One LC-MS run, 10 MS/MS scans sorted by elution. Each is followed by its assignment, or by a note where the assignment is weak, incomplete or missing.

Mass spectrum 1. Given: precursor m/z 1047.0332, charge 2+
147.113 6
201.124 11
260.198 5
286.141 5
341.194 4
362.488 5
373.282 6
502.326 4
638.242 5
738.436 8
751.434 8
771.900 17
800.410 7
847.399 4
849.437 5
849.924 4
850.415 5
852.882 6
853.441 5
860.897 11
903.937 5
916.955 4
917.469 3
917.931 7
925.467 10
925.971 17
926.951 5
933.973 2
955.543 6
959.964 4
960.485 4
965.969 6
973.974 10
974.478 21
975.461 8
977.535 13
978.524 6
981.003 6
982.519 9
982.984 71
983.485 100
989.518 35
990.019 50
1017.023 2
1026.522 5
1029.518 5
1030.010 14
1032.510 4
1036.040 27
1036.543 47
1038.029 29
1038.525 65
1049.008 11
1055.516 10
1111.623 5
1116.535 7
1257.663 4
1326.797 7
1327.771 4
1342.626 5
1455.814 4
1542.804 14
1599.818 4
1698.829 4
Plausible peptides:
1. DLSGNEESKRPENLEILK with a sodium ion in place of a proton (+21.982 Da); the site is not settled, probability 40%
2. none of these, probability 60%
Explained peaks: [(147.113, "y1"), (260.198, "y2"), (373.282, "y3"), (751.434, "y6"), (977.535, "y8"), (989.518, "y17++"), (1116.535, "b10"), (1342.626, "b12"), (860.897, "b15++"), (973.974, "b17++"), (981.003, "y17-NH3++"), (201.124, "a2"), (1038.029, "precursor-H2O++"), (1038.525, "precursor-NH3++"), (974.478, "b17++ isotope"), (990.019, "y17++ isotope")]

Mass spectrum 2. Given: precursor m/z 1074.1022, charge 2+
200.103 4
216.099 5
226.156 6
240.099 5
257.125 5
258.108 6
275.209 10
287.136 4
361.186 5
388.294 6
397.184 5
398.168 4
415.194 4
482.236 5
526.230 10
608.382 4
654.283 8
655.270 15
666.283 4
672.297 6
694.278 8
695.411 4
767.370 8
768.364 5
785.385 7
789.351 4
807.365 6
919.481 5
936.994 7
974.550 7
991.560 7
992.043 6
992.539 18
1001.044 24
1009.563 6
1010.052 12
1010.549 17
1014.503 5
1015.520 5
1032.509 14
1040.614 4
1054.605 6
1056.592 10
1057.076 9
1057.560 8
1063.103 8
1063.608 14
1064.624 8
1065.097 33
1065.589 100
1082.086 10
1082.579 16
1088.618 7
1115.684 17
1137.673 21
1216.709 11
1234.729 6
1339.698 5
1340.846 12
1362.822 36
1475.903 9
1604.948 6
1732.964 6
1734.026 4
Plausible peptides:
1. QASQQELPKPPILSGYLKK, carrying a sodium ion in place of a proton (+21.982 Da) at an undetermined site, probability 90%
Explained peaks: [(275.209, "y2"), (388.294, "y3"), (608.382, "y5"), (695.411, "y6"), (1115.684, "y10"), (1340.846, "y12"), (1604.948, "y14"), (974.550, "y17++"), (200.103, "b2"), (287.136, "b3"), (415.194, "b4"), (694.278, "b6"), (807.365, "b7"), (1032.509, "b9"), (1339.698, "b12"), (936.994, "b17++"), (1001.044, "b18++"), (397.184, "b4-H2O"), (398.168, "b4-NH3"), (526.230, "b5-NH3"), (789.351, "b7-H2O"), (1014.503, "b9-H2O"), (992.043, "b18-H2O++"), (992.539, "b18-NH3++"), (666.283, "a6"), (1065.097, "precursor-H2O++"), (1065.589, "precursor-NH3++"), (216.099, "internal SQ"), (226.156, "internal PK"), (257.125, "internal QQ")]

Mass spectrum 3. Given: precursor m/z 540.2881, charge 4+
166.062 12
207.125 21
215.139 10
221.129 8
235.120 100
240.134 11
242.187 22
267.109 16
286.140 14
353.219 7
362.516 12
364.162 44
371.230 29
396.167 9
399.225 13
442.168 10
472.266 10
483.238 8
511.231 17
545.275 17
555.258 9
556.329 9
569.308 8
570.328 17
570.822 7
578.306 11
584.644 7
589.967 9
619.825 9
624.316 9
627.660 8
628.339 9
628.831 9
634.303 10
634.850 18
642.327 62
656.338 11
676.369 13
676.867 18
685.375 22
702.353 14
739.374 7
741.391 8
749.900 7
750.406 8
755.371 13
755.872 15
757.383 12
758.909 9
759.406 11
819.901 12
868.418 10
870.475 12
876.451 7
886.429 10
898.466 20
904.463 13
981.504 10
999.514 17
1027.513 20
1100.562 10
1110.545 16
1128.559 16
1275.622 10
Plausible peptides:
1. IKELESSRPVETFPHEFL, probability 90%
Explained peaks: [(545.275, "y4"), (642.327, "y5"), (242.187, "b2"), (371.230, "b3"), (472.266, "b8++"), (570.328, "b10++"), (634.850, "b11++"), (685.375, "b12++"), (758.909, "b13++"), (624.316, "y5-H2O"), (353.219, "b3-H2O"), (676.369, "b12-H2O++"), (676.867, "b12-NH3++"), (749.900, "b13-H2O++"), (364.162, "internal PHE"), (483.238, "internal TFPH"), (511.231, "internal FPHE"), (750.406, "b13-H2O++ isotope"), (759.406, "b13++ isotope")]

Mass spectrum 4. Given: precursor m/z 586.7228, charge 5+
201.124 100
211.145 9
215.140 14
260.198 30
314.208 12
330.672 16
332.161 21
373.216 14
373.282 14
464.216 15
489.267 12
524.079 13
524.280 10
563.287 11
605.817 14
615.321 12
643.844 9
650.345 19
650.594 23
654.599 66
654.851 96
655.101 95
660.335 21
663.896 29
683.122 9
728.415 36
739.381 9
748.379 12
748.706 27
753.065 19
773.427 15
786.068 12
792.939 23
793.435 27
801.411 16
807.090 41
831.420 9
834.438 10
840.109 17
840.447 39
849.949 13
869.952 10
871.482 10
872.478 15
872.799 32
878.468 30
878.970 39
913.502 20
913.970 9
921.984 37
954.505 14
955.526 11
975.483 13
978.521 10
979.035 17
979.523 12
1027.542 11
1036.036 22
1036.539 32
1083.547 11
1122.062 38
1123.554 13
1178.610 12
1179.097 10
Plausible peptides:
1. SLLPVYK[+58.0055]DLSGNEESKRPENLEILK, probability 70%
2. none of these, probability 30%
Explained peaks: [(260.198, "y2"), (373.282, "y3"), (663.896, "y11++"), (728.415, "y12++"), (792.939, "y13++"), (849.949, "y14++"), (878.468, "y15++"), (921.984, "y16++"), (978.521, "y17++"), (1036.036, "y18++"), (753.065, "y19+++"), (840.447, "y21+++"), (872.799, "y22+++"), (524.079, "y22^5"), (201.124, "b2"), (314.208, "b3"), (1036.539, "b18++"), (869.952, "y15-NH3++"), (1027.542, "b18-H2O++"), (524.280, "y22^5 isotope"), (793.435, "y13++ isotope"), (878.970, "y15++ isotope")]

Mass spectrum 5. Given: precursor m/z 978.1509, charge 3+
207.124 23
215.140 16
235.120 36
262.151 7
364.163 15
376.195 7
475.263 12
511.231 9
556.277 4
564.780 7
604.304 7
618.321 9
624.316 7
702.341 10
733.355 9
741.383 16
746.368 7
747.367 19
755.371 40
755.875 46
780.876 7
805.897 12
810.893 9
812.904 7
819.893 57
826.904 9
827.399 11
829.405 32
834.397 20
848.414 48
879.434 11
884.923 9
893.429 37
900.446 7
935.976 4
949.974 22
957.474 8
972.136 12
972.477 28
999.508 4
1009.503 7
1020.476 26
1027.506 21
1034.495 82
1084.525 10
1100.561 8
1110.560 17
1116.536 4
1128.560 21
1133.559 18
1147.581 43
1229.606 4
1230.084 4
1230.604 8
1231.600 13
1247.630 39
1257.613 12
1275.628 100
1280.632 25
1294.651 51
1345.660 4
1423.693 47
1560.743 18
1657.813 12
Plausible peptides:
1. ELESSRPVETFPHEFLWTEE[+14.0157]VNSR, probability 50%
2. ELESSRPVETFPHEFLWTE[+14.0157]EVNSR, probability 40%
Too few site-determining ions to place the modification firmly.
Explained peaks, taking the likeliest candidate: [(262.151, "y2"), (376.195, "y3"), (475.263, "y4"), (618.321, "y5"), (747.367, "y6"), (848.414, "y7"), (1034.495, "y8"), (1147.581, "y9"), (1294.651, "y10"), (1423.693, "y11"), (1560.743, "y12"), (780.876, "y12++"), (1657.813, "y13"), (829.405, "y13++"), (1345.660, "y22++"), (702.341, "b6"), (1027.506, "b9"), (1128.560, "b10"), (564.780, "b10++"), (1275.628, "b11"), (755.371, "b13++"), (819.893, "b14++"), (893.429, "b15++"), (949.974, "b16++"), (1229.606, "b20++"), (1009.503, "b9-H2O"), (1110.560, "b10-H2O"), (556.277, "b10-NH3++"), (1257.613, "b11-H2O"), (746.368, "b13-H2O++"), (810.893, "b14-H2O++"), (884.923, "b15-NH3++"), (1084.525, "b18-H2O++"), (215.140, "a2"), (999.508, "a9"), (1100.561, "a10"), (1247.630, "a11"), (972.136, "precursor-H2O+++"), (972.477, "precursor-NH3+++"), (207.124, "internal PH-CO"), (235.120, "internal PH"), (364.163, "internal PHE"), (511.231, "internal FPHE"), (624.316, "internal PHEFL"), (755.875, "b13++ isotope")]

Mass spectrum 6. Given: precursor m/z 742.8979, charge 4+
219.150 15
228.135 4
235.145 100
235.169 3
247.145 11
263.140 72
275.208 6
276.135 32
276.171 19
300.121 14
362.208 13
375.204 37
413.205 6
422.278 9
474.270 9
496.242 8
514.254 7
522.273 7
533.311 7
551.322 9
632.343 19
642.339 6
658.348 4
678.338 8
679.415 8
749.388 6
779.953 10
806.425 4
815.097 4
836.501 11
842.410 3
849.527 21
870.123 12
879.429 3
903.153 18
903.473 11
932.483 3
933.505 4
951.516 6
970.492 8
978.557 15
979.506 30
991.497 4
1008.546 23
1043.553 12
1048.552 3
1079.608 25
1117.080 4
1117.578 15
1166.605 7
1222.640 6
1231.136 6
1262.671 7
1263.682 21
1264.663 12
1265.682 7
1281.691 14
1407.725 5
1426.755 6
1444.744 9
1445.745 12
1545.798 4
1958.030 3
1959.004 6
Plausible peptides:
1. VYVFQVFKPSDLTYW[+15.9949]TEGLKEFKK, probability 75%
2. none of these, probability 25%
Explained peaks: [(275.208, "y2"), (422.278, "y3"), (551.322, "y4"), (679.415, "y5"), (849.527, "y7"), (978.557, "y8"), (1079.608, "y9"), (1281.691, "y10"), (1444.744, "y11"), (1545.798, "y12"), (1958.030, "y16"), (979.506, "y16++"), (1043.553, "y17++"), (1117.080, "y18++"), (1166.605, "y19++"), (263.140, "b2"), (362.208, "b3"), (533.311, "y4-H2O"), (1263.682, "y10-H2O"), (1264.663, "y10-NH3"), (632.343, "y10-H2O++"), (1426.755, "y11-H2O"), (970.492, "y16-H2O++"), (235.145, "a2"), (219.150, "internal VF-CO"), (228.135, "internal QV"), (247.145, "internal VF"), (276.135, "internal FQ"), (276.171, "internal FK"), (300.121, "internal PSD"), (375.204, "internal VFQ"), (413.205, "internal PSDL"), (474.270, "internal VFQV"), (514.254, "internal PSDLT"), (522.273, "internal FQVF"), (1445.745, "y11 isotope")]

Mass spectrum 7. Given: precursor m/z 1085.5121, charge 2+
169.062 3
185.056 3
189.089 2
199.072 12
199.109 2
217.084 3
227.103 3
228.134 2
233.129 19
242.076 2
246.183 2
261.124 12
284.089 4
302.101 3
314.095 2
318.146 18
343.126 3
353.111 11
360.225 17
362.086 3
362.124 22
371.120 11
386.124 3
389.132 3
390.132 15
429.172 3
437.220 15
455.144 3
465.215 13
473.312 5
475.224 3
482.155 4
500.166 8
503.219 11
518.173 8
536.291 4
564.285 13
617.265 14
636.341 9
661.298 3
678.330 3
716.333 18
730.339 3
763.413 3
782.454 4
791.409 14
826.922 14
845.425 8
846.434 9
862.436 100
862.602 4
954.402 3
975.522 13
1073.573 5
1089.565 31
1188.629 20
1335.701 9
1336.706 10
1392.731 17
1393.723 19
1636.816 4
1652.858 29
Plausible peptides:
1. EGDSEPYGFVNLPEM[+31.9898]INVK, probability 90%
Explained peaks: [(246.183, "y2"), (360.225, "y3"), (473.312, "y4"), (636.341, "y5"), (862.436, "y7"), (975.522, "y8"), (1089.565, "y9"), (1188.629, "y10"), (1335.701, "y11"), (1392.731, "y12"), (1652.858, "y14"), (826.922, "y14++"), (302.101, "b3"), (389.132, "b4"), (518.173, "b5"), (169.062, "b2-H2O"), (284.089, "b3-H2O"), (371.120, "b4-H2O"), (500.166, "b5-H2O"), (189.089, "internal SE-CO"), (199.072, "internal SE-H2O"), (199.109, "internal EP-CO"), (217.084, "internal SE"), (227.103, "internal EP"), (228.134, "internal NL"), (233.129, "internal PY-CO"), (261.124, "internal PY"), (318.146, "internal PYG"), (390.132, "internal PEM[+31.9898]"), (465.215, "internal PYGF"), (503.219, "internal LPEM[+31.9898]"), (564.285, "internal PYGFV"), (617.265, "internal PEM[+31.9898]IN"), (678.330, "internal PYGFVN"), (716.333, "internal PEM[+31.9898]INV"), (1336.706, "y11 isotope"), (1393.723, "y12 isotope")]

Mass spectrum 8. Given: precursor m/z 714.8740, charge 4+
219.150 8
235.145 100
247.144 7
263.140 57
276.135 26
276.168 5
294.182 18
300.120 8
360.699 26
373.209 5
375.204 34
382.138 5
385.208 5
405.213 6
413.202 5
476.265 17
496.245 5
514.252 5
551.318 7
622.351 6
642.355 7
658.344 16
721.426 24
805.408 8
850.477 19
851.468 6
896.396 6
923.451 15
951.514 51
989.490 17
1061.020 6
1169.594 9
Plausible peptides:
1. VYVFQVFKPSDLTYW[+31.9898]TEGLKEFK, probability 40%
2. none of these, probability 60%
Explained peaks: [(294.182, "y2"), (551.318, "y4"), (276.168, "y4++"), (721.426, "y6"), (850.477, "y7"), (951.514, "y8"), (476.265, "y8++"), (1169.594, "y9"), (923.451, "y15++"), (1061.020, "y17++"), (263.140, "b2"), (405.213, "y3-H2O"), (235.145, "a2"), (219.150, "internal VF-CO"), (247.144, "internal VF"), (276.135, "internal FQ"), (300.120, "internal PSD"), (375.204, "internal VFQ"), (382.138, "internal YW[+31.9898]"), (413.202, "internal PSDL"), (514.252, "internal PSDLT")]

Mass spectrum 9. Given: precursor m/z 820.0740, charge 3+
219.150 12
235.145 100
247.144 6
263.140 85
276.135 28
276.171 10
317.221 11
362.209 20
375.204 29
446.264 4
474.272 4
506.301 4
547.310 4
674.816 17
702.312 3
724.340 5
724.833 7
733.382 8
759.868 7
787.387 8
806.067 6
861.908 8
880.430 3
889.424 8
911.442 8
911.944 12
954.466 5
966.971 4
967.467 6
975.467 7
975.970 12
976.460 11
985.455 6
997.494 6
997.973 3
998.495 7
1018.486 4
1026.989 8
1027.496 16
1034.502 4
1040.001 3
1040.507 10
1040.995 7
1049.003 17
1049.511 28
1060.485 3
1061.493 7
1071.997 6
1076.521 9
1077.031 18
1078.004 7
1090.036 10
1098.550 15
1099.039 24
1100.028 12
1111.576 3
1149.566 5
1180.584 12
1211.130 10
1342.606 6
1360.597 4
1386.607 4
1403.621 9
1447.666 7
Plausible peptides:
1. VYVFQVFKPSDLTYWTEGLK with a calcium ion in place of two protons (+37.947 Da) (unlocalised), probability 90%
Explained peaks: [(317.221, "y3"), (446.264, "y4"), (547.310, "y5"), (733.382, "y6"), (997.494, "y8"), (1447.666, "y12"), (861.908, "y14++"), (911.442, "y15++"), (975.467, "y16++"), (1049.003, "y17++"), (1098.550, "y18++"), (263.140, "b2"), (362.209, "b3"), (674.816, "b11++"), (1100.028, "b18++"), (966.971, "y16-NH3++"), (1040.001, "y17-H2O++"), (1040.507, "y17-NH3++"), (1090.036, "y18-NH3++"), (997.973, "b16-H2O++"), (235.145, "a2"), (219.150, "internal VF-CO"), (247.144, "internal VF"), (276.135, "internal FQ"), (276.171, "internal FK"), (375.204, "internal VFQ"), (474.272, "internal VFQV"), (911.944, "y15++ isotope"), (967.467, "y16-NH3++ isotope"), (975.970, "y16++ isotope"), (998.495, "y8 isotope"), (1049.511, "y17++ isotope")]

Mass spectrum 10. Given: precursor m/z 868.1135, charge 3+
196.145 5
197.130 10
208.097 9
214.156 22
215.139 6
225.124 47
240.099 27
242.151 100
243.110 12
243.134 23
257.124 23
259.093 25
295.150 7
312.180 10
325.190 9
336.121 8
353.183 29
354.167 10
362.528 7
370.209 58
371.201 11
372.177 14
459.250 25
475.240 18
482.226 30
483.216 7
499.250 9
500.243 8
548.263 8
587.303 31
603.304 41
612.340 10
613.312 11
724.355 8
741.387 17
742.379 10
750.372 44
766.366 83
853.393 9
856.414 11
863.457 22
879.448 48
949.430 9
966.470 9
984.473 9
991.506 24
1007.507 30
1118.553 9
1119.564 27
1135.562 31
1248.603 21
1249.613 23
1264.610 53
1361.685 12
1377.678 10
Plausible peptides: no confident match

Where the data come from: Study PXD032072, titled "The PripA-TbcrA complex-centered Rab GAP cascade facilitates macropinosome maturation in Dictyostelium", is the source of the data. The specimen is from Dictyostelium discoideum. Cleaved with trypsin. Acquisition: HCD on Q Exactive.